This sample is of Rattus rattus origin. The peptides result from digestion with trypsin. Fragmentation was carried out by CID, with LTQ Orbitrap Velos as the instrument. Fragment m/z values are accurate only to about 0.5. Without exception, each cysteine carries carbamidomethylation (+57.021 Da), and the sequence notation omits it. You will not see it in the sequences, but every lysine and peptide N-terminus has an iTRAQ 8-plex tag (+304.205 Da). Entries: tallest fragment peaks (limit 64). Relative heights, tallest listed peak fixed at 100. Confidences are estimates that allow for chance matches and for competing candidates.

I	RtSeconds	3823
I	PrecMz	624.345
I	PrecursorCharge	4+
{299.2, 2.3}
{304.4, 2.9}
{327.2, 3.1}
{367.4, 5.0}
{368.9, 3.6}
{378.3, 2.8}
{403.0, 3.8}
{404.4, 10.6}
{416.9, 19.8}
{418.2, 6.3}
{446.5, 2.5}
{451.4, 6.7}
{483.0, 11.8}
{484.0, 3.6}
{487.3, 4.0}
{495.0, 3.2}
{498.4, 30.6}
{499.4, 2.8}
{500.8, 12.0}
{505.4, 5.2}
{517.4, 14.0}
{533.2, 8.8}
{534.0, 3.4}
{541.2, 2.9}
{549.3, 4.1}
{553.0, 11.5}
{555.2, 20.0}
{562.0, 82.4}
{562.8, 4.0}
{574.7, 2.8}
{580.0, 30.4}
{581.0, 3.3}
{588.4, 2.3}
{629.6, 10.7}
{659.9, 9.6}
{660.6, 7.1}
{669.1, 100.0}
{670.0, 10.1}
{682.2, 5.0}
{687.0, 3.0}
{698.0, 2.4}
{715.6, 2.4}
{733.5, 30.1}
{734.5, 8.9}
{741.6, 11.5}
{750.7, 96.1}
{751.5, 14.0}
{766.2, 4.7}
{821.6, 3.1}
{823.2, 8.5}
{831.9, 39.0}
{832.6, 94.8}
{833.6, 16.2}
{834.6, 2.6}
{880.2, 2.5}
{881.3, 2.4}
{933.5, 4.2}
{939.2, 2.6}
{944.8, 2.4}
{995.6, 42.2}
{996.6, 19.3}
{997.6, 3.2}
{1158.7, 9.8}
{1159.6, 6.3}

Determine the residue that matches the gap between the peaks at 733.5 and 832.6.
The separation is 99.1, consistent with valine (V) at residue mass 99.1.

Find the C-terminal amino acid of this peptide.
That is lysine (K).

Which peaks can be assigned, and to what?
451.4 is y1 +K; 483.0 is y5++; 562.0 is y7++ +GT; 669.1 is y9++ +VD; 750.7 is y10++ +Y; 500.8 is y10+++; 831.9 is y11++ +Y; 555.2 is y11+++; 939.2 is y13++ +DV; 404.4 is b1 +V; 517.4 is b2 +I; 733.5 is b4 +TD; 832.6 is b5 +V; 416.9 is b5++; 995.6 is b6 +Y; 498.4 is b6++; 1158.7 is b7 +Y; 580.0 is b7++; 629.6 is b8++ +V; 687.0 is b9++ +D; 880.2 is b13++; 659.9 is y9-H2O++; 741.6 is y10-H2O++; 823.2 is y11-H2O++; 734.5 is b4 isotope; 833.6 is b5 isotope; 996.6 is b6 isotope; 1159.6 is b7 isotope

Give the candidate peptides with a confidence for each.
VITDVYYVDGTEVERK
Confidence: very strong
Other possibilities: nothing close